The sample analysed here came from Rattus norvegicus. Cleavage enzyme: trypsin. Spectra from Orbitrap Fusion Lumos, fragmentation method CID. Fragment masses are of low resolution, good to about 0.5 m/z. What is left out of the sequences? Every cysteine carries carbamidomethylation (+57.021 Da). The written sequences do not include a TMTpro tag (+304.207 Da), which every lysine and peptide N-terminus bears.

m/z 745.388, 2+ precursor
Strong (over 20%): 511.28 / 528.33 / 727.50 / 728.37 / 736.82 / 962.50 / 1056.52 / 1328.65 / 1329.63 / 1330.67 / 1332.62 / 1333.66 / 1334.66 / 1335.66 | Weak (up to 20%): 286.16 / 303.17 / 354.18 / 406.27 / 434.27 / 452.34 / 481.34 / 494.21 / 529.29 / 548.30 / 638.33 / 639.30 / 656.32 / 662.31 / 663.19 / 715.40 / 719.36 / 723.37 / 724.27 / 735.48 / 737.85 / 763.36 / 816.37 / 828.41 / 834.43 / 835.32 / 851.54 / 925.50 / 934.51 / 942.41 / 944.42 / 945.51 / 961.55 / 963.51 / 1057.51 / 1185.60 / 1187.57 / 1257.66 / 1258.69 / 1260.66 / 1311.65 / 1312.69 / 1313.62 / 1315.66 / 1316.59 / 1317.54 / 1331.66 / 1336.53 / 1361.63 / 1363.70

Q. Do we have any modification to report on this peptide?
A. None to report.

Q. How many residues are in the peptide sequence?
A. The peptide has 10 residues.

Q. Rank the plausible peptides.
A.
  ENNTAQPQQR 99%

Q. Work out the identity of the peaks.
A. y2 +QR 303.17, y4 +PQ 528.33, y5 +Q 656.32, y6 +A 727.50, y7 +T 828.41, y8 +N 942.41, y9 +N 1056.52, b1 +E 434.27, b2 +N 548.30, b3 +N 662.31, b4 +T 763.36, b5 +A 834.43, b6 +Q 962.50, b8 +PQ 1187.57, b9 +Q 1315.66, y2-NH3 286.16, y4-NH3 511.28, y5-H2O 638.33, y5-NH3 639.30, y8-NH3 925.50, b5-H2O 816.37, b6-H2O 944.42, b6-NH3 945.51, a1 406.27, a4 735.48, a6 934.51, p-H2O²⁺ 736.82, y4 M+1 529.29, b3 M+1 663.19, y6 M+1 728.37, b5 M+1 835.32, b6 M+1 963.51, y9 M+1 1057.51, b9 M+1 1316.59